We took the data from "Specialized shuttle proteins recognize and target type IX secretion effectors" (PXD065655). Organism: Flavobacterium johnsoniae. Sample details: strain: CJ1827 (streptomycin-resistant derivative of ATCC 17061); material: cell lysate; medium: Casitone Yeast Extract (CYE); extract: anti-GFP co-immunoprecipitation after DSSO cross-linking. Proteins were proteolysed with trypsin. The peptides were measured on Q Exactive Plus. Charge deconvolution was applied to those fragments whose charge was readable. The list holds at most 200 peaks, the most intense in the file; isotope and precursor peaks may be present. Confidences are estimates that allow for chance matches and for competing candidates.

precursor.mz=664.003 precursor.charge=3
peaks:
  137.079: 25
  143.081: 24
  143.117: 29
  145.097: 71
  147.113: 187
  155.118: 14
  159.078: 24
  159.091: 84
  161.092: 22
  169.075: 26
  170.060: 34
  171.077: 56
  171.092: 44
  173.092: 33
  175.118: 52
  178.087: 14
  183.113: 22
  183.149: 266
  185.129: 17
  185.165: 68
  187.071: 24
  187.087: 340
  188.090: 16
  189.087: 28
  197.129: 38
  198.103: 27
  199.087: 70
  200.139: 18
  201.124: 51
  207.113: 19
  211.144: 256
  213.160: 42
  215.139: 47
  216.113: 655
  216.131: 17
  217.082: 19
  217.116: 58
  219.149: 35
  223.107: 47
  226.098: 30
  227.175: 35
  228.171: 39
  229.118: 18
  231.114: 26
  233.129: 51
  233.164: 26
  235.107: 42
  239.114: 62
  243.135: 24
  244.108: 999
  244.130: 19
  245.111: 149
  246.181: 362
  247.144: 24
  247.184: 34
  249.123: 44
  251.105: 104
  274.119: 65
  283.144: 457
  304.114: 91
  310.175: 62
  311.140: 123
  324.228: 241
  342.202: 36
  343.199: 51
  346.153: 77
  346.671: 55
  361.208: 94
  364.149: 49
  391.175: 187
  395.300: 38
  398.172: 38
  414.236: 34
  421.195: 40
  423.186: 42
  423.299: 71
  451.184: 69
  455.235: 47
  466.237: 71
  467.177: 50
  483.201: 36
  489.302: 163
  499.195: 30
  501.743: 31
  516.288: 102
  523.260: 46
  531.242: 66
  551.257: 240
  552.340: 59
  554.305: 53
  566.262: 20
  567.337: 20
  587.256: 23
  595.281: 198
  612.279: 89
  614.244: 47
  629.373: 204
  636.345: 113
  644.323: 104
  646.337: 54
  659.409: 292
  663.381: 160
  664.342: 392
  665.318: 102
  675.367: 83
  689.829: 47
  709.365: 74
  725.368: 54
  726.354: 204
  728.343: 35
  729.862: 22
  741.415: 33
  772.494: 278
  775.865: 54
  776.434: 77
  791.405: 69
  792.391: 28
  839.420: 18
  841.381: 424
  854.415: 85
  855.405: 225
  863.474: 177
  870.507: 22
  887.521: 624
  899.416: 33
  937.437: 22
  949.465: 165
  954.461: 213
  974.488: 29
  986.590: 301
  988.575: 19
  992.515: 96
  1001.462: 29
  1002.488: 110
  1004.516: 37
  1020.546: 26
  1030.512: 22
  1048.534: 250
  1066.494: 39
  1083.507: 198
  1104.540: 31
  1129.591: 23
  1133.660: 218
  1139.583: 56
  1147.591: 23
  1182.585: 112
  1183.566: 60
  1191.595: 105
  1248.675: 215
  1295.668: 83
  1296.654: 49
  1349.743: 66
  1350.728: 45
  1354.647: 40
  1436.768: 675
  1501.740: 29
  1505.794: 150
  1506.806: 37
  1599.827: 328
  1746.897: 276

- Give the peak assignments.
  147.113: y1+
159.091: imm W
161.092: int ST-CO
171.077: int ST-H2O
189.087: int ST
201.124: int DI-CO
216.113: a2+
217.082: int TD
217.116: a2+ isotope
219.149: int FV-CO
223.107: int YS-CO
226.098: b2-H2O+
228.171: y2-H2O+
229.118: int DI
244.108: b2+
244.130: int KD
245.111: b2+ isotope
246.181: y2+
247.144: int FV
247.184: y2+ isotope
251.105: int YS
283.144: int FY-CO
304.114: int STD
311.140: int FY
343.199: y3-H2O+
361.208: y3+
364.149: int TDF
391.175: b3+
398.172: int FYS
414.236: int GIKD
451.184: int STDF
467.177: int YSTD
489.302: y4+
567.337: y10++
659.409: y6+
675.367: y12++
772.494: y7+
791.405: y14-H2O++
887.521: y8+
986.590: y9+
1133.660: y10+
1248.675: y11+
1349.743: y12+
1436.768: y13+
1599.827: y14+
1746.897: y15+

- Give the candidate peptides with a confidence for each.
  GWFYSTDFVDIGIKDVK
Certainty: very strong
Other candidates: none

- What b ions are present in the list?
  b2 and b3.